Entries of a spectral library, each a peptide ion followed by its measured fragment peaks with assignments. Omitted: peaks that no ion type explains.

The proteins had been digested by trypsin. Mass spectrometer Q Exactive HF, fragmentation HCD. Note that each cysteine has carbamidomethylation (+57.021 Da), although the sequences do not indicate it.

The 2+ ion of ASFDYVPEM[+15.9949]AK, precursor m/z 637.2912
[120.08, 100] "imm F"
[129.10, 43] "y1-H2O"
[130.09, 12] "y1-NH3"
[131.08, 14] "a2"
[136.08, 52] "imm Y"
[147.11, 28] "y1"
[159.08, 16] "b2"
[200.14, 28] "y2-H2O"
[350.13, 14] "internal SFD"
[365.19, 11] "y3"
[374.14, 10] "internal PEM[+15.9949]"
[527.28, 43] "y5-CH4SO"
[591.28, 80] "y5"
[626.35, 11] "y6-CH4SO"
[690.35, 17] "y6"
[835.40, 12] "y7-H2O"
[853.41, 9] "y7"
[904.45, 11] "y8-CH4SO"
[968.44, 11] "y8"
How sure: 99%

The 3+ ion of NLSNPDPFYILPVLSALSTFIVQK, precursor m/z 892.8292
[120.08, 67] "imm F"
[129.10, 28] "y1-H2O"
[130.09, 12] "y1-NH3"
[136.08, 100] "imm Y"
[147.11, 37] "y1"
[169.13, 84] "internal PV-CO"
[173.13, 9] "internal LS-CO"
[183.11, 18] "internal LS-H2O"
[183.15, 12] "internal LP-CO"
[197.13, 78] "internal PV"
[200.14, 83] "a2"
[201.12, 16] "internal LS"
[211.14, 18] "internal LP"
[228.13, 78] "b2"
[245.13, 13] "internal PF"
[257.16, 15] "y2-H2O"
[258.14, 20] "y2-NH3"
[261.16, 14] "internal FI"
[275.17, 22] "y2"
[297.15, 14] "b3-H2O"
[310.21, 40] "internal LPV"
[315.17, 9] "b3"
[374.24, 33] "y3"
[397.24, 10] "internal PVLS"
[408.19, 19] "internal PFY"
[411.20, 12] "b4-H2O"
[429.21, 12] "b4"
[468.28, 9] "y8++"
[487.32, 18] "y4"
[521.28, 19] "internal PFYI"
[641.29, 12] "b6"
[735.44, 19] "y6"
[822.47, 46] "y7"
[885.41, 27] "b8"
[935.56, 34] "y8"
[988.58, 11] "y9-H2O"
[1006.59, 20] "y9"
[1031.44, 15] "b9-NH3"
[1048.47, 28] "b9"
[1093.63, 45] "y10"
[1144.53, 13] "b10-NH3"
[1161.55, 25] "b10"
[1206.71, 26] "y11"
[1257.63, 10] "b11-NH3"
[1274.64, 22] "b11"
[1402.83, 49] "y13"
How sure: 99%